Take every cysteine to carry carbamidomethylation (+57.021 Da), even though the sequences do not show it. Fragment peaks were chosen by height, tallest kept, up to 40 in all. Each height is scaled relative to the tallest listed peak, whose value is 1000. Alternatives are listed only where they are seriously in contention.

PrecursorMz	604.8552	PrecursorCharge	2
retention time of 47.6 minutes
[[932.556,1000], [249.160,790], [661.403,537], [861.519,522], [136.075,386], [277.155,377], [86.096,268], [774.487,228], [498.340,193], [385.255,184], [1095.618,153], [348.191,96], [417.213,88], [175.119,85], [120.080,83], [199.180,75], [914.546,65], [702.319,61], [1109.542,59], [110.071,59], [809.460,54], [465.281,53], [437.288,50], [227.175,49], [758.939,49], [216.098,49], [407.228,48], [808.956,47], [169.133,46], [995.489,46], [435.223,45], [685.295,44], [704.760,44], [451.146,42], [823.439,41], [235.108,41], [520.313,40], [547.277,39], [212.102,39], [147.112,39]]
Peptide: LYASLYLPIR [almost certain]
Modified residues: none
Chemical formula: C59H93N13O14
Monoisotopic mass: 1207.6965 Da
Precursor error: -0.5 ppm
Intensity explained: 82%
Measured neutral mass: 1207.696 Da
Annotated peaks: {"175.12": "y1 +R", "385.26": "y3 +PI", "498.34": "y4 +L", "661.40": "y5 +Y", "774.49": "y6 +L", "861.52": "y7 +S", "932.56": "y8 +A", "1095.62": "y9 +Y", "277.16": "b2 +LY", "348.19": "b3 +A", "435.22": "b4 +S", "914.55": "y8-18", "417.21": "b4-18", "249.16": "a2", "407.23": "a4", "235.11": "YA internal", "86.10": "immonium L/I", "136.08": "immonium Y"}

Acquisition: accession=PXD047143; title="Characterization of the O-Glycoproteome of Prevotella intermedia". This sample is of Prevotella intermedia ATCC 25611 = DSM 20706 origin. Sample conditions: strain: ATCC 25611. Digest: trypsin. The instrument was Orbitrap Fusion Lumos.